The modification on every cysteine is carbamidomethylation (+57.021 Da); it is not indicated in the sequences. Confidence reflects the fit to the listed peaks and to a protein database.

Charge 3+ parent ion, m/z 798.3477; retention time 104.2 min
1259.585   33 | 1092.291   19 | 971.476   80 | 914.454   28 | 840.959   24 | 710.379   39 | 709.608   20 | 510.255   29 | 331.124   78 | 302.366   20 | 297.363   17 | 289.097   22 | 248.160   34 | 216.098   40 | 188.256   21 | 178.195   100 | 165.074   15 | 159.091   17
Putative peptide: SQDIDADGQGFCQGGFSIDFTK
Estimated confidence: 90%
Next best: none
Elemental formula: C102H149N27O38S; Calculated monoisotopic mass: 2392.0278 Da; Share of listed intensity explained: 60%; Cleavages seen: 8 of 21; From protein: Integrin alpha-V (ITGAV, P06756); Organism: Homo sapiens; Observed mass: 2392.021 Da
Peak annotations: 216.10 (b2), 248.16 (y2), 289.10 (internal-CQ), 331.12 (b3), 510.26 (y4), 710.38 (y6), 914.45 (y8), 971.48 (y9), 1259.59 (y11)

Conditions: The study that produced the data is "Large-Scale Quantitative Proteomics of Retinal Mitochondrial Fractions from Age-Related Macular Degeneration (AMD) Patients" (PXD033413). Sample origin: Homo sapiens. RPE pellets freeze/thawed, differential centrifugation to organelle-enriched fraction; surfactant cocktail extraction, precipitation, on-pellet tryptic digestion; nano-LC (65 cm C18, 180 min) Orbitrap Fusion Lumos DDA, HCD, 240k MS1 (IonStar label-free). Sample conditions: material: retinal pigment epithelium, organelle-enriched fraction; clinical group: early AMD (Minnesota Grading System stage 2). Protease for the digest: trypsin. The experiment used Orbitrap Fusion Lumos as its mass spectrometer.